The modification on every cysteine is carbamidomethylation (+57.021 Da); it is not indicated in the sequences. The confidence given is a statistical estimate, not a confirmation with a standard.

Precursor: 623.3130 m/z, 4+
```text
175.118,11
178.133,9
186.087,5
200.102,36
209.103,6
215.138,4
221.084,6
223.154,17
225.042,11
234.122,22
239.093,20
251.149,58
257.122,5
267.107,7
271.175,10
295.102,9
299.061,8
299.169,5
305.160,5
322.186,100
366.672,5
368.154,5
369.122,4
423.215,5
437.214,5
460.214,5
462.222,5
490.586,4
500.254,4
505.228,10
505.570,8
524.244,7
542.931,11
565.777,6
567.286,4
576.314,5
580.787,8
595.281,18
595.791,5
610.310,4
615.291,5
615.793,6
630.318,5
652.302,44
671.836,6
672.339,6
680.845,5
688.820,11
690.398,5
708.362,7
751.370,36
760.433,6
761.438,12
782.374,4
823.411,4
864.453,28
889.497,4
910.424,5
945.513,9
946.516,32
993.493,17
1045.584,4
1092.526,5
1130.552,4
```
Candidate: LHAN[Deamidated]GTLHSLDVTHELVGSADFR (confidence 90%)
Modified residues: deamidation on N4
Share of listed intensity explained: 57%
Bond coverage: 14 of 22
Species: Nitrospira moscoviensis
Neutral mass: 2489.223 Da
Residues whose order the peaks leave open: L1-H2, G5-T6, S9-D11, G18-F22
Fragment annotation:
* 175.12 = y1 +R
* 652.30 = y6
* 751.37 = y7 +V
* 864.45 = y8 +L
* 993.49 = y9 +E
* 1130.55 = y10 +H
* 565.78 = y10²⁺
* 823.41 = y15²⁺
* 251.15 = b2 +LH
* 322.19 = b3 +A
* 437.21 = b4 +N[Deamidated]
* 595.28 = b6 +GT
* 708.36 = b7 +L
* 423.22 = b8²⁺ +H
* 580.79 = b11²⁺ +SLD
* 630.32 = b12²⁺ +V
* 680.85 = b13²⁺ +T
* 542.93 = b15³⁺ +HE
* 305.16 = y2-NH3
* 671.84 = b13-H2O²⁺
* 223.15 = a2
* 567.29 = a6
* 209.10 = HA internal
* 215.14 = TL internal
* 267.11 = HE internal
* 368.15 = THE internal
* 672.34 = b13-H2O²⁺ 13C

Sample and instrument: The analysed material came from Nitrospira moscoviensis. Sample details: run type: fraction series; strain: M-1; genome: NZ_CP011801.1; material: cells; medium: NOB mineral salts medium with nitrite; setting: membrane bioreactor, steady state; extract: soluble protein fraction, high pH reversed-phase fractionated; fraction: high pH fraction 6. Digestion protease: trypsin. What were the spectra measured on? Q Exactive.